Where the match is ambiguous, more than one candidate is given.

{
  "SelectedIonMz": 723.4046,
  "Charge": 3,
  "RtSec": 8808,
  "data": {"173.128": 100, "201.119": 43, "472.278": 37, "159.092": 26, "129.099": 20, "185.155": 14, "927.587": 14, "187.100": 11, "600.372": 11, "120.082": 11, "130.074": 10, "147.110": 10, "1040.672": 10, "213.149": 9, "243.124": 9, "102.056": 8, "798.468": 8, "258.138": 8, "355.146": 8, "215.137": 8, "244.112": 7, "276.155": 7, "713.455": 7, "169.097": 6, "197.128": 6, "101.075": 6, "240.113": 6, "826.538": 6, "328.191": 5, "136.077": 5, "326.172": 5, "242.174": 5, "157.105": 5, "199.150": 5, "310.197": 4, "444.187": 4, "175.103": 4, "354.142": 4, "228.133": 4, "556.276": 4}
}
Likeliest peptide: SLEGWAEQNLLTLLKPVEK
Assignment confidence: 0.99
Not ruled out: none close
Formula: C99H162N24O30
Intensity explained: 54%
Bonds covered: 8 of 18
Protein: Acyl-[acyl-carrier-protein] desaturase (KY290_028082, A0ABQ7UGU2)
Residues: 76-94
Observed mass: 2167.192 Da
Residues the ladder does not order: S1-W5, A6-L10, P16-V17, E18-K19
Fragment matches: 102.056 imm. E | 159.092 imm. W | 173.128 a(2)+ | 197.128 int. PV | 215.137 int. LT | 228.133 int. NL | 276.155 y(2)+ | 326.172 int. PVE | 444.187 int. EGWA | 472.278 y(4)+ | 600.372 y(5)+ | 713.455 y(6)+ | 798.468 y(14)++ | 826.538 y(7)+ | 927.587 y(8)+ | 1040.672 y(9)+

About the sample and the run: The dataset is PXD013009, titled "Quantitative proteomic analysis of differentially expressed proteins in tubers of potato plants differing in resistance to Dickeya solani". The analysed material came from Solanum tuberosum. Recorded for this sample: material: tuber tissue. The proteins were cleaved with trypsin. Acquisition instrument: Q Exactive.